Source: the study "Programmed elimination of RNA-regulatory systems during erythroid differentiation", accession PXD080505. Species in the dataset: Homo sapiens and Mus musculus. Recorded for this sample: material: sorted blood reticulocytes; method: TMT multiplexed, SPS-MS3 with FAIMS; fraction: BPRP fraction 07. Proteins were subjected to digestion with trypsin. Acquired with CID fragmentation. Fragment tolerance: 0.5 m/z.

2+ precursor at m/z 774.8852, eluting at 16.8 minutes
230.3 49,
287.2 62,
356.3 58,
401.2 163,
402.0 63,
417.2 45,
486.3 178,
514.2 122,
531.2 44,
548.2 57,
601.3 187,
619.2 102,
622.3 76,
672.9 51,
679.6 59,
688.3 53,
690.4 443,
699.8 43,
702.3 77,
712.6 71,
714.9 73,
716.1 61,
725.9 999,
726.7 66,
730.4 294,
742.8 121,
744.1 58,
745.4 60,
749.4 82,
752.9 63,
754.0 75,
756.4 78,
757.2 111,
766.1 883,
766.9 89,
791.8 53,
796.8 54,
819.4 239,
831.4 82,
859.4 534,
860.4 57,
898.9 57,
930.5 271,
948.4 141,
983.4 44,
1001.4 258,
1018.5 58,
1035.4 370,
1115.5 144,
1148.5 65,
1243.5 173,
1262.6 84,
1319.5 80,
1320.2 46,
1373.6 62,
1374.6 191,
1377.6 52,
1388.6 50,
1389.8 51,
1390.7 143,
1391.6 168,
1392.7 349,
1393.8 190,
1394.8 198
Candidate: [TMT6plex]-GNLSEEAANQMR - 99%
Mods: a TMT 6/10/11-plex tag on the N-terminus | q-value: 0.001 | Protein match: Oxygen-dependent coproporphyrinogen-III oxidase, mitochondrial (Cpox, P36552) | Species: Mus musculus | Measured neutral mass: 1547.756 Da | Termini: one end was not made by the enzyme
Assigned peaks: p-H2O++ at 766.1 | b6 at 859.4 | y6 at 690.4 | y9 at 1035.4 | b5 at 730.4 | b7 at 930.5 | b8 at 1001.4 | y7 at 819.4 | b11 at 1374.6 | b4 at 601.3 | a3 at 486.3 | b10 at 1243.5 | b2 at 401.2 | b9 at 1115.5 | y8 at 948.4 | b3 at 514.2 | y5 at 619.2 | y11 at 1262.6 | a6 at 831.4 | a5 at 702.3 | y10 at 1148.5 | b1 at 287.2 | y4 at 548.2 | b6 isotope at 860.4 | y3-NH3 at 417.2 | y4-NH3 at 531.2 | b8-H2O at 983.4